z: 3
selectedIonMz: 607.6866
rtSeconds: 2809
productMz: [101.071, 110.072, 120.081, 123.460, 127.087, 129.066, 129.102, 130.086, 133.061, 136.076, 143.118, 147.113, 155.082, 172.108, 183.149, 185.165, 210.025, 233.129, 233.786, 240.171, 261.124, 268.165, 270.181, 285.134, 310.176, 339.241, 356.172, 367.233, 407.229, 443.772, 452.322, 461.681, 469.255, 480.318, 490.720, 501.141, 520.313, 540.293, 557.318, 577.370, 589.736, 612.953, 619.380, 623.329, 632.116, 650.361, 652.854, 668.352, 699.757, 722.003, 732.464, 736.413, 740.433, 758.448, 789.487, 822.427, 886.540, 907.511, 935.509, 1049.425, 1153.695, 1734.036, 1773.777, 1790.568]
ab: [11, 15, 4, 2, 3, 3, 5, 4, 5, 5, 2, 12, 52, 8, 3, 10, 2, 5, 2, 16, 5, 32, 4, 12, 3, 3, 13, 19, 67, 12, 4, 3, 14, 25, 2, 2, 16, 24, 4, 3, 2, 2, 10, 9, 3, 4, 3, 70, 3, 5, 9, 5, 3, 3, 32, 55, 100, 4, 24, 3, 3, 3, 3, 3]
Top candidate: FHALAQPGLPGLVLPYK
Probability correct: 99%
Mods: none | Chemical formula: C89H137N21O20 | Theoretical neutral mass: 1820.0349 Da | Precursor mass error: +1.7 ppm | Protein match: DNA replication factor Cdt1 (CDT1, Q9H211) | Taxon: Homo sapiens | Observed mass: 1820.038 Da | Order taken from the database: F1-H2, P7-G8
Fragment matches:
m/z 147.113: y1
m/z 310.176: y2
m/z 407.229: y3
m/z 520.313: y4
m/z 619.380: y5
m/z 732.464: y6
m/z 789.487: y7
m/z 886.540: y8
m/z 443.772: y8²⁺
m/z 1153.695: y11
m/z 285.134: b2
m/z 356.172: b3
m/z 469.255: b4
m/z 540.293: b5
m/z 668.352: b6
m/z 822.427: b8
m/z 935.509: b9
m/z 129.102: y1-H2O
m/z 130.086: y1-NH3
m/z 907.511: a9
m/z 127.087: internal PG-CO
m/z 155.082: internal PG
m/z 233.129: internal PY-CO
m/z 261.124: internal PY
m/z 268.165: internal PGL
m/z 270.181: internal GLV
m/z 367.233: internal PGLV
m/z 480.318: internal PGLVL
m/z 577.370: internal PGLVLP
m/z 101.071: Imm-Q
m/z 110.072: Imm-H
m/z 120.081: Imm-F
m/z 136.076: Imm-Y

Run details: This one is from Homo sapiens. Conditions of this sample: strain: U2OS; material: cells; method: Q Exactive HF; fraction: F6. Cleaved with trypsin. Acquired with HCD fragmentation.